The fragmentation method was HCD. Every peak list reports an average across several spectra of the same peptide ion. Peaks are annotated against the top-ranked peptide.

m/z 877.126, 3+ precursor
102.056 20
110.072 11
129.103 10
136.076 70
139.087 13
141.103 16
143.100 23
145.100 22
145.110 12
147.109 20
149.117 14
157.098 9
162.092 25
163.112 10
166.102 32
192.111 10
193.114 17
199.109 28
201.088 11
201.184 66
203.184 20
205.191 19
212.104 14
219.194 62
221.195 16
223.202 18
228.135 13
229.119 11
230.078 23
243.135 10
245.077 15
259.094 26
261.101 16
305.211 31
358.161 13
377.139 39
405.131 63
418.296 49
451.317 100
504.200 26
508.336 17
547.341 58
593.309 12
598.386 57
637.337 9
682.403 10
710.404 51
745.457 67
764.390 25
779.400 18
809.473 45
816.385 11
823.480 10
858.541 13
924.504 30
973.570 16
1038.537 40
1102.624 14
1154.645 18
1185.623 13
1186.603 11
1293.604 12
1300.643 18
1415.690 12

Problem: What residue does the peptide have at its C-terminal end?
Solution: The residue is lysine (K).

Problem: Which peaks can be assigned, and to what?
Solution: 451.317: y1 | 598.386: y2 | 745.457: y3 | 858.541: y4 | 973.570: y5 | 1102.624: y6 | 418.296: b1 | 547.341: b2 | 710.404: b3 | 809.473: b4 | 924.504: b5 | 1038.537: b6 | 1185.623: b7 | 1300.643: b8 | 682.403: a3 | 228.135: internal-NL | 229.119: internal-DI | 230.078: internal-DN | 243.135: internal-LE | 245.077: internal-ED | 358.161: internal-LED | 102.056: immonium E | 136.076: immonium Y | 305.211: tag ion

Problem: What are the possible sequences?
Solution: [iTRAQ8plex]-LEYVDNFDNLEDIFFK[iTRAQ8plex] (99%)

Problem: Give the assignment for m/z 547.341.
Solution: The peak at m/z 547.341 is assigned to b2, which represents the first 2 residues (LE), charge 1+.

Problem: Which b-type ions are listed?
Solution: b1, b2, b3, b4, b5, b6, b7 and b8.